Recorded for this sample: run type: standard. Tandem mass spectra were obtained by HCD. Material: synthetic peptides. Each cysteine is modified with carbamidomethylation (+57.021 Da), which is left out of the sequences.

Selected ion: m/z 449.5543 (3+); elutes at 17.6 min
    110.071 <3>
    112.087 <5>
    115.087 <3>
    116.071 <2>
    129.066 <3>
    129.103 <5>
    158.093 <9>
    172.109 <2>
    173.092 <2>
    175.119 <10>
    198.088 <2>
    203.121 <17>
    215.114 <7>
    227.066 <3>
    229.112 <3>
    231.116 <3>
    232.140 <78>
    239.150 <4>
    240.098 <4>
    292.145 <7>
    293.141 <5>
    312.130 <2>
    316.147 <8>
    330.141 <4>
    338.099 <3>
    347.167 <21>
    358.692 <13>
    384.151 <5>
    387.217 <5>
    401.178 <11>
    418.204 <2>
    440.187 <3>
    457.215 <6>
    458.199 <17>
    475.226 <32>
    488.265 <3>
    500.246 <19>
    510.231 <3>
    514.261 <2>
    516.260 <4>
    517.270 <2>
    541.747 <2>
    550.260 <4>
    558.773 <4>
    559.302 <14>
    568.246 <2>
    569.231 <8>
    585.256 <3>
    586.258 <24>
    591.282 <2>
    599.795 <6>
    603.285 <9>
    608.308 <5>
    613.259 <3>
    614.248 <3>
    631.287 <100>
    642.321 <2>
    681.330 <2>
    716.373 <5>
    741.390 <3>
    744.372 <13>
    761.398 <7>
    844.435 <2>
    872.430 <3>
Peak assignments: 112.09: imm. R-NH3, 158.09: y1-NH3, 175.12: y1, 203.12: a2, 215.11: y2-NH3, 229.11: y4-H2O++, 231.12: b2, 232.14: y2, 293.14: y5-H2O++, 316.15: b5++, 330.14: y3-NH3, 347.17: y3, 358.69: y6++, 387.22: b3, 401.18: internal-RED, 457.22: y4-H2O, 458.20: y4-NH3, 475.23: y4, 488.27: a4, 500.25: internal-VRED, 514.26: internal-REDL, 516.26: b4, 550.26: y9-NH3++, 558.77: y9++, 586.26: y5-NH3, 599.80: y10-NH3++, 603.29: y5, 608.31: y10++, 631.29: b5, 716.37: y6, 744.37: b6, 844.44: a7, 872.43: b7
Top candidate: MVREDLQQDGR - firm
Modifications: none | Formula: C53H91N19O20S | Mass error: +0.2 ppm | Precursor neutral mass: 1345.641 Da